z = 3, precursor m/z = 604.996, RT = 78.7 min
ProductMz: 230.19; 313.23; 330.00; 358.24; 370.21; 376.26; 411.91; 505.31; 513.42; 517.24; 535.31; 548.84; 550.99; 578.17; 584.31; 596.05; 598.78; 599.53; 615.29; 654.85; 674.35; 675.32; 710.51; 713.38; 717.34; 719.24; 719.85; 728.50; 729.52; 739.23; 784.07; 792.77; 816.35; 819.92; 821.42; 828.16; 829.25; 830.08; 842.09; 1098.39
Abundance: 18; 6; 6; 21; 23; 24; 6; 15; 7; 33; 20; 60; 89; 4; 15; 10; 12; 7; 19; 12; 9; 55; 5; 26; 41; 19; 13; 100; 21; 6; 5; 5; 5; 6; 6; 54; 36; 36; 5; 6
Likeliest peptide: (tmt)-QPEEVFDVLEK(tmt) + a sodium ion in place of a proton (+21.982 Da) (site open)
Certainty: good
Not ruled out: n/a
Neutral mass: 1811.966 Da
Ion assignments: b(1) = 358.24, y(1) = 376.26, y(2) = 505.31, b(7)++ = 548.84, y(7)++ = 550.99, b(3) = 584.31, b(8)++ = 598.78, y(8)++ = 615.29, b(9)++ = 654.85, b(10)-H2O++ = 710.51, b(4) = 713.38, y(4) = 717.34, b(10)++ or y(10)-H2O++ = 719.24, y(10)++ = 728.50

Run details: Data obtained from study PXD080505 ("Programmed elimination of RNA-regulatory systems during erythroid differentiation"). Organisms in this study: Homo sapiens and Mus musculus. Sample conditions: material: sorted blood reticulocytes; method: TMT multiplexed, SPS-MS3 with FAIMS; fraction: BPRP fraction 12. Protease for the digest: trypsin. How were the ions fragmented? By CID. Fragments were measured at unit resolution, so match them within 0.5 m/z.